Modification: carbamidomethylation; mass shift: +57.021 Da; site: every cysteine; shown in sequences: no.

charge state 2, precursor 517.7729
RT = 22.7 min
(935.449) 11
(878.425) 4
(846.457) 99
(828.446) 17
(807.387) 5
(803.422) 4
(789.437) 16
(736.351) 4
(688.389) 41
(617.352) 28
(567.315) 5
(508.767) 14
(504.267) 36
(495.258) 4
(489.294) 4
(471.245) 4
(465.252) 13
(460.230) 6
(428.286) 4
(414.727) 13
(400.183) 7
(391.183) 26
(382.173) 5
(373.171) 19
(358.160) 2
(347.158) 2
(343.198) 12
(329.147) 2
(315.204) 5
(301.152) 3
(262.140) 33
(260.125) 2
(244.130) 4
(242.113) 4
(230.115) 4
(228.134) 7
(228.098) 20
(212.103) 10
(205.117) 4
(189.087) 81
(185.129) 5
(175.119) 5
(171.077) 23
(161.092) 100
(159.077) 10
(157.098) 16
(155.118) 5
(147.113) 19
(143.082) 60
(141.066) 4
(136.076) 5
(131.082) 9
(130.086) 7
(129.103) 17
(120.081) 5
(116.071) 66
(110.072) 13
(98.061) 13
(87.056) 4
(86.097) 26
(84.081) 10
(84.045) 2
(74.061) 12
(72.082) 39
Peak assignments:
T immonium	74.061
E-H2O immonium	84.045
K-NH3 immonium	84.081
L/I immonium	86.097
y1-H2O	129.103
y1-NH3	130.086
int(TG-CO)	131.082
int(TG-H2O)	141.066
y1	147.113
int(TG)	159.077
a2	161.092
b2-H2O	171.077
int(AL)	185.129
b2	189.087
int(GTA-H2O)	212.103
b3-H2O	228.098
int(GTA)	230.115
int(TGT-H2O)	242.113
y2-H2O	244.130
int(TGT)	260.125
y2	262.140
b4-H2O	329.147
int(GTAL)	343.198
b4	347.158
int(LED)	358.160
y3-H2O	373.171
y3	391.183
b5-H2O	400.183
y8-H2O(2+)	414.727
y9-H2O(2+)	465.252
int(LLED)	471.245
y4	504.267
parent-H2O(2+)	508.767
y5	617.352
y6	688.389
y7	789.437
y8-H2O	828.446
y8	846.457
Proposed sequence: STGTALLEDK
Confidence: almost certain
Close rivals: n/a
PTMs: none
Theoretical neutral mass: 1033.5292 Da
Precursor mass error: +2.0 ppm
Intensity explained: 71%
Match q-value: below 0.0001
Taxon: Photorhabdus laumondii
Observed mass: 1033.531 Da
Order not shown by the fragments: S1-T2

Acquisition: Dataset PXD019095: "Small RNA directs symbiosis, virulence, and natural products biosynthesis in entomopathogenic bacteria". The sample material stems from Photorhabdus laumondii. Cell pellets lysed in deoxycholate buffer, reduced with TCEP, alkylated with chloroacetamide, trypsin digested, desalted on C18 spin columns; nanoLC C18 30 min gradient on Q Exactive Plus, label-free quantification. The digesting enzyme was trypsin.